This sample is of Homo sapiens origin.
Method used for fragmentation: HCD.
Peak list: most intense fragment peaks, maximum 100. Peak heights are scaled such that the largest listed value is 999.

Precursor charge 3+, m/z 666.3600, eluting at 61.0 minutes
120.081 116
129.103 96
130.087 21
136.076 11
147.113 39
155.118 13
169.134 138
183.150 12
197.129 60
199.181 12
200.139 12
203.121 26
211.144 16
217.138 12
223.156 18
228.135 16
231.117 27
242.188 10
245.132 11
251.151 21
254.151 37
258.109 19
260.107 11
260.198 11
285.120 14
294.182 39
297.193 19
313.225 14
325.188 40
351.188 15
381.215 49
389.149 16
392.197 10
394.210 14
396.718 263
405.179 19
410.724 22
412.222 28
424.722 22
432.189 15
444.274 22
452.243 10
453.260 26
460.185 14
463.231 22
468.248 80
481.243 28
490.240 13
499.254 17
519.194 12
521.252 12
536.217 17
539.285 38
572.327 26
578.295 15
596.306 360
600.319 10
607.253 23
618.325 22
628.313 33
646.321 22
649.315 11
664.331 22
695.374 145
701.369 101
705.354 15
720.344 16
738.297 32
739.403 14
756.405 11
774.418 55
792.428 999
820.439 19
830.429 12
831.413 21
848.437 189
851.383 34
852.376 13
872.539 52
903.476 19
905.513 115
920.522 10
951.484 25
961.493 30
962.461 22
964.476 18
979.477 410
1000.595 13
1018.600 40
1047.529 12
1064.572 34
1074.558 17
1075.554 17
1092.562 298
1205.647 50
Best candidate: KLAMQEFMILPVGASSFK
Match confidence: 0.99
Mods: none
Formula: C92H149N21O24S2
Error: +2.8 ppm
Explained intensity: 85%
Backbone bonds with an ion: 15 of 17
Protein match: Beta-enolase (ENO3, P13929)
Position in protein: 162-179
What each peak is: {"792.43": "y8", "979.48": "b8", "596.31": "y6", "1092.56": "b9", "396.72": "y8++", "848.44": "b7", "695.37": "y7", "169.13": "int(PV-CO)", "120.08": "imm F", "905.51": "y9", "701.37": "b6", "129.10": "y1-H2O", "468.25": "y4", "197.13": "int(PV)", "774.42": "y8-H2O", "1205.65": "b10", "381.22": "y3", "1018.60": "y10", "325.19": "int(PVGA)", "147.11": "y1", "294.18": "y2", "539.29": "y5", "254.15": "int(PVG)", "1064.57": "a9", "412.22": "int(PVGAS)", "572.33": "b5", "453.26": "y9++", "951.48": "a8", "424.72": "b7++", "130.09": "y1-NH3", "831.41": "b7-NH3", "405.18": "int(QEF)", "258.11": "int(QE)", "820.44": "a7", "499.25": "int(PVGASS)", "536.22": "int(MQEF)", "1075.55": "b9-H2O iso1", "1074.56": "b9-H2O", "389.15": "int(MQE)", "211.14": "int(LP)", "228.14": "int(VGA)", "351.19": "b6++", "578.30": "y6-H2O", "460.19": "int(AMQE)", "313.23": "b3", "1000.60": "y10-H2O", "490.24": "b8++", "183.15": "int(LP-CO)", "830.43": "b7-H2O", "217.14": "int(MI-CO)", "260.11": "int(MQ)", "756.41": "b14-H2O++", "245.13": "int(MI)", "242.19": "b2"}